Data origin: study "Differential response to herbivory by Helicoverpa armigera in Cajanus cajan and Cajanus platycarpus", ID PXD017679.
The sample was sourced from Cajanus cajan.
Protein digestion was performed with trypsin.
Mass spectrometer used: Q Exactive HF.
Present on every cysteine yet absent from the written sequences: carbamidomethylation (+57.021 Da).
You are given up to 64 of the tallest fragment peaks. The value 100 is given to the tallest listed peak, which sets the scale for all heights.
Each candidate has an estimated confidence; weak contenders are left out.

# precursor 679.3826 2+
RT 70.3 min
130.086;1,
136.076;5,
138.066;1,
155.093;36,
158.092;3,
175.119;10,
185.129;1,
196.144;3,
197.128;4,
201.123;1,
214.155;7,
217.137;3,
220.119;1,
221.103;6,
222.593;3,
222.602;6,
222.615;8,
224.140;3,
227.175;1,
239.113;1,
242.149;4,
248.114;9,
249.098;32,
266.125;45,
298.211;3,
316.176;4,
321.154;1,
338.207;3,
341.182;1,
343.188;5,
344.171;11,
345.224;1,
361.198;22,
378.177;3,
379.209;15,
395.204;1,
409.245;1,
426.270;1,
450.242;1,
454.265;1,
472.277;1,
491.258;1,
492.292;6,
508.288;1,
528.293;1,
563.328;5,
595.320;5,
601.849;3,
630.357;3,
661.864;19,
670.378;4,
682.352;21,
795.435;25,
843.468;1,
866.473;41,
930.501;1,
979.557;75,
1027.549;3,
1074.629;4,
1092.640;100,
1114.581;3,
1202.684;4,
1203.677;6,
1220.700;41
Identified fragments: 175.119 is y(1), 395.204 is y(3), 508.288 is y(4), 595.320 is y(5), 682.352 is y(6), 795.435 is y(7), 866.473 is y(8), 979.557 is y(9), 1092.640 is y(10), 1220.700 is y(11), 266.125 is b(2), 379.209 is b(3), 492.292 is b(4), 563.328 is b(5), 158.092 is y(1)-NH3, 321.154 is y(2)-NH3, 378.177 is y(3)-NH3, 491.258 is y(4)-NH3, 1074.629 is y(10)-H2O, 1202.684 is y(11)-H2O, 1203.677 is y(11)-NH3, 601.849 is y(11)-H2O++, 248.114 is b(2)-H2O, 249.098 is b(2)-NH3, 361.198 is b(3)-H2O, 670.378 is p-H2O++, 185.129 is internal LA, 201.123 is internal LS, 214.155 is internal QI-CO, 227.175 is internal IL, 242.149 is internal QI, 298.211 is internal ILA, 426.270 is internal QILA, 136.076 is Imm-Y
Likeliest peptide: HQILALSSLGYR
Chance of being right: 75%
Other possibilities: HQIIALSSLGYR (prob. 25%)
These differ only by I and L, which have the same mass.
Apparently also in the isolation window: MISPSNVAVDIGR (2+, m/z 679.86): 345.224 is y(3), 630.357 is y(6), 843.468 is y(8), 930.501 is y(9), 1027.549 is y(10), 1114.581 is y(11)